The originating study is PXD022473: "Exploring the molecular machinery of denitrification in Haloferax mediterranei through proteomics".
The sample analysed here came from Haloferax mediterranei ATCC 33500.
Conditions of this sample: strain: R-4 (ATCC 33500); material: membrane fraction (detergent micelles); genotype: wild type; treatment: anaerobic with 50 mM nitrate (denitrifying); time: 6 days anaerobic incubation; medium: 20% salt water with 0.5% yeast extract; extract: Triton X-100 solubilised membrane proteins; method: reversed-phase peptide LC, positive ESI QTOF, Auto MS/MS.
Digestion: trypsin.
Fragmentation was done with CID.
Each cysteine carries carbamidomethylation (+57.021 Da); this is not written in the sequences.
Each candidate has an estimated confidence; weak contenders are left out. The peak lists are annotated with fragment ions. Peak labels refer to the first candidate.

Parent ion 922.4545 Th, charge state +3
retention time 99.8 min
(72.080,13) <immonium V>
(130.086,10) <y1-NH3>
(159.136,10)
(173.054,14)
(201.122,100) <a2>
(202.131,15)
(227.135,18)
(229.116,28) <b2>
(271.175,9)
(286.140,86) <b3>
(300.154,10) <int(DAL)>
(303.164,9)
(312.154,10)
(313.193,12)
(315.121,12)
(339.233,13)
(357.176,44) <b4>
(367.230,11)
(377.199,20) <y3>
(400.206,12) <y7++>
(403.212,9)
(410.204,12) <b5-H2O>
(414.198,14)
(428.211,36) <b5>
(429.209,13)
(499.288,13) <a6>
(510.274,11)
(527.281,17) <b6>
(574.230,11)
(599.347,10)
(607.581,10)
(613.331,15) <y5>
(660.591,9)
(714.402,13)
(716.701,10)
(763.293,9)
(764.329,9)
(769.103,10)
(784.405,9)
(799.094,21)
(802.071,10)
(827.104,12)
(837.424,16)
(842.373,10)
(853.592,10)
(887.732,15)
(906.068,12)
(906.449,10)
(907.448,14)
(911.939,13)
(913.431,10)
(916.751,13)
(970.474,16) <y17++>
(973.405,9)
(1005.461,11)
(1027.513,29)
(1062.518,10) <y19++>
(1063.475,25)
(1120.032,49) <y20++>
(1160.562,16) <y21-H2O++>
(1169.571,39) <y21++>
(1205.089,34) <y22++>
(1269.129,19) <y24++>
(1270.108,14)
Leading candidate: DLGAAVDALEEDEVIQNALGEHVTEK - fairly confident, 90%
Modified residues: none
Elemental formula: C117H189N31O46
Precursor error: +0.5 ppm
Bonds covered: 10 of 25
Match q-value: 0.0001
Protein match: Glutamine synthetase 3 (glnA3, I3R176)
Taxon: Haloferax mediterranei
Observed mass: 2764.342 Da